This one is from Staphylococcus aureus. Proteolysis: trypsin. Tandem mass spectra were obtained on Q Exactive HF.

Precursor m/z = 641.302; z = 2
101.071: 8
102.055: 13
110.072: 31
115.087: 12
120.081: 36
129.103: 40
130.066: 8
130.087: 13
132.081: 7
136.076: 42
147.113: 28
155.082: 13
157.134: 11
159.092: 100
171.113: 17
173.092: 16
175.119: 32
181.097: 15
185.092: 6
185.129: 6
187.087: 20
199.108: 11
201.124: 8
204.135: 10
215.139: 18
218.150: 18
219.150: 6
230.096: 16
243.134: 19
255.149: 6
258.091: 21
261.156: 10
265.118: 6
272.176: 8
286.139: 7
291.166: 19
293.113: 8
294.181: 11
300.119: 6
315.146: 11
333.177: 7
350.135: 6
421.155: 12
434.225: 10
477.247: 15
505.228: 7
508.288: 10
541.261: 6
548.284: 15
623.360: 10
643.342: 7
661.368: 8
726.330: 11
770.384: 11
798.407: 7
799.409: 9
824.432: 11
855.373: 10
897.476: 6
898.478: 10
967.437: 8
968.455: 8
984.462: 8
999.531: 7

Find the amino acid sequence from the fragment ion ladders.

A precursor at m/z 641.302 with charge 2+ means a neutral mass of 1280.589 Da.

The y ladder begins at 19.018 (water plus a proton) and is read from the C-terminus:
y1 147.113: +128.095 = K
y2 204.135: +57.022 = G
y3 291.166: +87.031 = S
y4 477.247: +186.081 = W
y5 548.284: +71.037 = A
y6 661.368: +113.084 = L/I
y7 824.432: +163.064 = Y
y8 984.462: +160.030 = C(+57.02)
Mass difference, last y ion to MH+: 297.13 = a gap that this step does not resolve

Combined: <297.13>C[Carbamidomethyl]YLAWSGK. These steps give only the mass of each gap. L is written for L/I.

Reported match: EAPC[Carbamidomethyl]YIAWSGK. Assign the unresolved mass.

297.13 = EAP (calculated 297.132)
The whole peptide comes to 1280.586 Da, against 1280.589 measured.

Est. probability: 99%
Assigned peaks:
  147.113 y1
  204.135 y2
  291.166 y3
  477.247 y4
  548.284 y5
  661.368 y6
  824.432 y7
  984.462 y8
  541.261 y9++
  129.103 y1-H2O
  130.087 y1-NH3
  967.437 y8-NH3
  102.055 a1
  173.092 a2
  421.155 int. PC[Carbamidomethyl]Y
  136.076 imm. Y
  159.092 imm. W